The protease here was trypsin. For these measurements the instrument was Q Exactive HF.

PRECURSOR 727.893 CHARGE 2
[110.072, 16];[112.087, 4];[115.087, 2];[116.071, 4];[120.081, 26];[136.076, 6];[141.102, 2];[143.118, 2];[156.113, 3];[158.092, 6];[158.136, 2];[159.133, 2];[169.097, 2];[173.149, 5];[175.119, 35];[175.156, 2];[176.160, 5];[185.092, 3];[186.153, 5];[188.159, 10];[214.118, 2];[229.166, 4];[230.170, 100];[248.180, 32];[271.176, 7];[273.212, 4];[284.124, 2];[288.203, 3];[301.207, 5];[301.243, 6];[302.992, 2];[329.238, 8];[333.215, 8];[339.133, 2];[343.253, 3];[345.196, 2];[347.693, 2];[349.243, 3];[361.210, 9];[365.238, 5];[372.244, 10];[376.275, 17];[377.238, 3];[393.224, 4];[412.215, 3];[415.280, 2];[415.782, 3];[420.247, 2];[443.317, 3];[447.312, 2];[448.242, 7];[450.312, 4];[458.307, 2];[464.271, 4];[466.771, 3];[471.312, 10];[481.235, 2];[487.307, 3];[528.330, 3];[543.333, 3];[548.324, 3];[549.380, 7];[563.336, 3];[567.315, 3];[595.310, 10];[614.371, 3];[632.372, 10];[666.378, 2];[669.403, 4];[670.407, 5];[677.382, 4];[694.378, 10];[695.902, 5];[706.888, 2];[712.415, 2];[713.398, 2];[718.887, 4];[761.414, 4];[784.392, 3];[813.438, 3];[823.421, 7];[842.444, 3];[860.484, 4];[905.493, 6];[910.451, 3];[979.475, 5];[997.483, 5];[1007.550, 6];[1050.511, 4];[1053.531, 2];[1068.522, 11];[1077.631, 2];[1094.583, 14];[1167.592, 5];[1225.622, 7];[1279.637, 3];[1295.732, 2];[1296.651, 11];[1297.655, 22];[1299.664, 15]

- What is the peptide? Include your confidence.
  (+229.16)-MSFVESSAVLR 99%

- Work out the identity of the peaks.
  112.087 Imm-R-NH3; 120.081 Imm-F; 158.092 y1-NH3; 175.119 y1; 230.170 whole tag; 271.176 y2-NH3; 288.203 y2; 333.215 a1; 361.210 b1; 420.247 a2; 448.242 b2; 458.307 y4; 567.315 a3; 595.310 b3; 632.372 y6; 694.378 b4; 718.887 p-H2O++; 761.414 y7; 823.421 b5; 860.484 y8; 910.451 b6; 979.475 b7-H2O; 997.483 b7; 1007.550 y9; 1050.511 b8-H2O; 1068.522 b8; 1094.583 y10; 1167.592 b9

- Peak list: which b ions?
  b1, b2, b3, b4, b5, b6, b7, b8 and b9.

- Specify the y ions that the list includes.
  y1, y2, y4, y6, y7, y8, y9 and y10.